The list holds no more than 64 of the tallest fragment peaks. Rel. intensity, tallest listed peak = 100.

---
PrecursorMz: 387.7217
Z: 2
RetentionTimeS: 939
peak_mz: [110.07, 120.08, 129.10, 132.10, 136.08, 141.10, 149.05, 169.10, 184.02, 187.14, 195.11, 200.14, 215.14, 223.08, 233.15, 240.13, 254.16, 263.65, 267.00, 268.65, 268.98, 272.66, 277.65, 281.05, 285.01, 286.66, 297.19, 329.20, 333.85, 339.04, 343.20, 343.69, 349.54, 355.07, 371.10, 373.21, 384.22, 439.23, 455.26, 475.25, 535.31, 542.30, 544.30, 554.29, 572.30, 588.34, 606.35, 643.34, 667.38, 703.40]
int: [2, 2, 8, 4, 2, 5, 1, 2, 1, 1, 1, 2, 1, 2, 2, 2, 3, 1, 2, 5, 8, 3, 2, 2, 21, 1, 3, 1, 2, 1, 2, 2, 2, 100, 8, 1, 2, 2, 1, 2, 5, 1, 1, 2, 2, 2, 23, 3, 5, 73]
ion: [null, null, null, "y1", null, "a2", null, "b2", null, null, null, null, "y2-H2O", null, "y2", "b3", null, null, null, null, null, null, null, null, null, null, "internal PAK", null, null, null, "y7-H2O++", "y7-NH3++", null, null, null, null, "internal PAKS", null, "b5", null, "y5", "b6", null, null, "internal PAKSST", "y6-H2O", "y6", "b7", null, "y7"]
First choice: APAKSSTL
Probability: 99%
Modified residues: none | Calculated monoisotopic mass: 773.4283 Da | Precursor error: +0.7 ppm | Bond coverage: 6 of 7 | From protein: Nucleotide sugar transporter SLC35D1 (SLC35D1, Q9NTN3) | Protein's organism: Homo sapiens | Measured neutral mass: 773.429 Da

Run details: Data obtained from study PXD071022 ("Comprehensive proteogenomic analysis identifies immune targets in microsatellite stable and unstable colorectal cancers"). Biological source: Homo sapiens. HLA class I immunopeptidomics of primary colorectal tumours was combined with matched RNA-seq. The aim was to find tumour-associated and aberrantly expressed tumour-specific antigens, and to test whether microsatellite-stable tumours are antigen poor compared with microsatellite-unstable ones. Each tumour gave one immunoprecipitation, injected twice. Sample details: material: primary tumor tissue (colon); clinical group: colorectal adenocarcinoma; extract: HLA class I peptides (W6/32 immunoprecipitation). Proteolytic digestion was not part of the sample preparation. Instrument | Orbitrap Ascend.